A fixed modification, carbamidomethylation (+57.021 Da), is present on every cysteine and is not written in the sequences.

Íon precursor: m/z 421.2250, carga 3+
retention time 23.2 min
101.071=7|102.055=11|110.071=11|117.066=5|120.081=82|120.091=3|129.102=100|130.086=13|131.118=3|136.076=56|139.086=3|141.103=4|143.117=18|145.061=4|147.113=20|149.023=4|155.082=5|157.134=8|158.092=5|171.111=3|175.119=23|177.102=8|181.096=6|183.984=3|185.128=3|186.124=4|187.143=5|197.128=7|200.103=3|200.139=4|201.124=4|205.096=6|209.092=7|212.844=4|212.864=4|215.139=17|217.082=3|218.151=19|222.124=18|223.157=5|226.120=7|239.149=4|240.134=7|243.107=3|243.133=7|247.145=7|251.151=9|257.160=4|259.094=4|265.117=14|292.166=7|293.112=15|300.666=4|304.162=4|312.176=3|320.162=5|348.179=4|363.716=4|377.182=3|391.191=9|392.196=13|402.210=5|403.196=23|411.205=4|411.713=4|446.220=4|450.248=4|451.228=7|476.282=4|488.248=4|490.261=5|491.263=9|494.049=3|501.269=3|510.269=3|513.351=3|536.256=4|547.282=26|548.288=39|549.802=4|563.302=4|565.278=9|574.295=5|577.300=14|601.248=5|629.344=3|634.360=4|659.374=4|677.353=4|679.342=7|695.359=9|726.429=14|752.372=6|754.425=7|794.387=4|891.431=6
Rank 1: YKYKEVFER, high, 98%
Modified residues: none | Error: +2.3 ppm | Backbone bonds with an ion: 6 of 8 | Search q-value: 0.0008 | Organism: Mus musculus
Annotated peaks: imm E = 102.055; imm F = 120.081; imm Y = 136.076; y1-NH3+ = 158.092; y1+ = 175.119; y3++ = 226.120; b2+ = 292.166; y2+ = 304.162; y3+ = 451.228; y8++ = 549.802; y5+ = 679.342

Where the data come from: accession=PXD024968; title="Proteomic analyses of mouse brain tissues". Source species: Mus musculus. Proteolysis: trypsin. The spectra come from Q Exactive HF, and fragmentation was by HCD.